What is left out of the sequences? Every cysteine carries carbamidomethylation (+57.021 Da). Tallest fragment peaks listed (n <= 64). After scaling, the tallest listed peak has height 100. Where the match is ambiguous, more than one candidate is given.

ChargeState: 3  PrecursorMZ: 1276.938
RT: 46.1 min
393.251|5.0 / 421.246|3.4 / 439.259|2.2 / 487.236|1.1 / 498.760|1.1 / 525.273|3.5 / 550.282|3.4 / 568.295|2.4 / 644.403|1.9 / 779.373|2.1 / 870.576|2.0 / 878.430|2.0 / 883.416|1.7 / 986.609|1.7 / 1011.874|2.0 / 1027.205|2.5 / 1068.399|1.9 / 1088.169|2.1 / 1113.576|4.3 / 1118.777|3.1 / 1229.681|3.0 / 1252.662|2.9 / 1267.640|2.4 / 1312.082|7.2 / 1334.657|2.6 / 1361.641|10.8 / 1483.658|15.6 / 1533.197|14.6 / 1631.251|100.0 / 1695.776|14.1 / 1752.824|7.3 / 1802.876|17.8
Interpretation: EPVIEPVVEDVEDSTDSSVGEEEEEDDLIKEIVR
Probability: 0.90
Modified residues: none; Chemical formula: C161H258N38O69; Theoretical neutral mass: 3827.7848 Da; Share of listed intensity explained: 80%; Cleavages seen: 10 of 33; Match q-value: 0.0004; Observed mass: 3827.792 Da; Residues whose order the peaks leave open: E1-I4, P6-V7, E9-D10, E12-V19, G20-E24, E25-D27, K30-R34
Peaks accounted for:
1631.251 y29++
1802.876 y15
1483.658 y26++
1533.197 y27++
1695.776 y30++
1361.641 y24++
1312.082 y23++
421.246 b4-H2O
550.282 b5-H2O
1229.681 y10
568.295 b5
439.259 b4
870.576 y7
644.403 y5

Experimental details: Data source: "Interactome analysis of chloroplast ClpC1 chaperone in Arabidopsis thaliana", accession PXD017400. The biological material was derived from Arabidopsis thaliana. Experimental condition: material: rosette leaf, StrepTactin affinity eluate. Digest: trypsin. Data acquired on Q Exactive.